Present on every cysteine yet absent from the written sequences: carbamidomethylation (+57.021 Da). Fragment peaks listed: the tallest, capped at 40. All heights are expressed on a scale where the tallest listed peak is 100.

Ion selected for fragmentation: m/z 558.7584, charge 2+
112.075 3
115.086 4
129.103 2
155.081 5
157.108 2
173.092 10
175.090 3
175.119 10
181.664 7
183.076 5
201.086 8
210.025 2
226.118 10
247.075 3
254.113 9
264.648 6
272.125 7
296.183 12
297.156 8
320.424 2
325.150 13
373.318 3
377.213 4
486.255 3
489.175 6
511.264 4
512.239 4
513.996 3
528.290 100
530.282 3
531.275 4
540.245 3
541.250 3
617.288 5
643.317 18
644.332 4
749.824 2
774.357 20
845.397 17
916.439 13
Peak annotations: y1 at 175.12; y4 at 528.29; y5 at 643.32; y6 at 774.36; y7 at 845.40; y8 at 916.44; b2 at 201.09; b3 at 272.13; y1-H2O at 157.11; y4-NH3 at 511.26; b2-H2O at 183.08; b3-H2O at 254.11; b4-H2O at 325.15; a2 at 173.09; internal PQ at 226.12; internal MD at 247.08
Proposed peptides:
#1 EAAAMDPQQR [99%]
Molecular formula: C44H73N15O17S | Bonds covered: 6 of 9 | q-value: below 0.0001 | Measured neutral mass: 1115.502 Da

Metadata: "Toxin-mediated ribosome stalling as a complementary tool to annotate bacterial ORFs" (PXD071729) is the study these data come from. Organism of origin: Mycobacterium tuberculosis H37Rv. The enzyme used for digestion was trypsin. Recorded on Orbitrap Eclipse.